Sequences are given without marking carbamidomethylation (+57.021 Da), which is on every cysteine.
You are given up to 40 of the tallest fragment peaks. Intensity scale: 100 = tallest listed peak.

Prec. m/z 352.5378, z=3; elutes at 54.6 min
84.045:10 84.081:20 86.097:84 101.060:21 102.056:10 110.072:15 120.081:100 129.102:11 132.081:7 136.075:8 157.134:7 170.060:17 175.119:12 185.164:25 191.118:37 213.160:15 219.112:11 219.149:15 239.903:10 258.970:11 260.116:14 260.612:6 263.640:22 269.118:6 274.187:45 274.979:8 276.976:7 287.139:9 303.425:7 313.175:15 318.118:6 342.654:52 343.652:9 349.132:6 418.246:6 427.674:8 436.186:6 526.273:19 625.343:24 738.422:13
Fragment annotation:
86.097: Imm-L/I
110.072: Imm-H
120.081: Imm-F
175.119: y1
185.164: int VI-CO
191.118: a2
213.160: int VI
219.112: b2
263.640: y4++
274.187: y2
313.175: y5++
526.273: y4
625.343: y5
738.422: y6
Match: AFVIVHDVR
Match probability: 99%
Precursor mass error: -0.8 ppm
Intensity explained: 60%
Backbone bonds with an ion: 6 of 8
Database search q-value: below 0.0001
Protein match: Efflux transporter (BATR1942_17385, A0ABM5M2E5)
Taxon: Bacillus atrophaeus

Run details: The specimen is from Bacillus atrophaeus ATCC 9372. Experimental condition: strain: ATCC 9372; material: spores; extract: SDS-PAGE single band, trypsin digest. For digestion, trypsin was used. Instrument for these spectra: Q Exactive HF.